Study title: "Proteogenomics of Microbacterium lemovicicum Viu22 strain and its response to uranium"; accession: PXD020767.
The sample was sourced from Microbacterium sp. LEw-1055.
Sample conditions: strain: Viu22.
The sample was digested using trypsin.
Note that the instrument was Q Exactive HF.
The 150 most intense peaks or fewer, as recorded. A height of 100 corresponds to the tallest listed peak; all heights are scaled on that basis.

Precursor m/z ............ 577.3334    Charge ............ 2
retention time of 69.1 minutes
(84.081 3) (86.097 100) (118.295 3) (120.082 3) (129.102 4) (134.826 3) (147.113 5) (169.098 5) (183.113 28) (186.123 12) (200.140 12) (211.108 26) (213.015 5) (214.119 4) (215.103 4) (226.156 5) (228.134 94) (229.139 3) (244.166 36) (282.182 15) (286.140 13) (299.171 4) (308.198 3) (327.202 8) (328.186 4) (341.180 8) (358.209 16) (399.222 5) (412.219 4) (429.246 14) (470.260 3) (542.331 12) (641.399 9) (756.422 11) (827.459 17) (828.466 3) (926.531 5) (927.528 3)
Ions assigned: y1 +K (147.113), y2 +P (244.166), y3 +N (358.209), y4 +A (429.246), y5 +L (542.331), y6 +V (641.399), y7 +D (756.422), y8 +A (827.459), y9 +V (926.531), b2 +LN (228.134), b3 +V (327.202), y1-H2O (129.102), y2-H2O (226.156), y3-NH3 (341.180), y4-NH3 (412.219), b2-NH3 (211.108), a2 (200.140), int. NV-CO (186.123), int. NV (214.119), int. DV (215.103), int. VAD (286.140), int. LAN (299.171), int. DVL (328.186), int. ADVL (399.222), imm(K-NH3) (84.081), imm(L/I) (86.097), b2 isotope (229.139), y8 isotope (828.466), y9 isotope (927.528)
Call: LNVADVLANPK
P(correct): 0.99
Competing matches: none close
Calculated monoisotopic mass: 1152.6503 Da
Intensity explained: 87%
Bonds covered: 9 of 10
Observed mass: 1152.652 Da
Order not fixed by the main ion series: L1-N2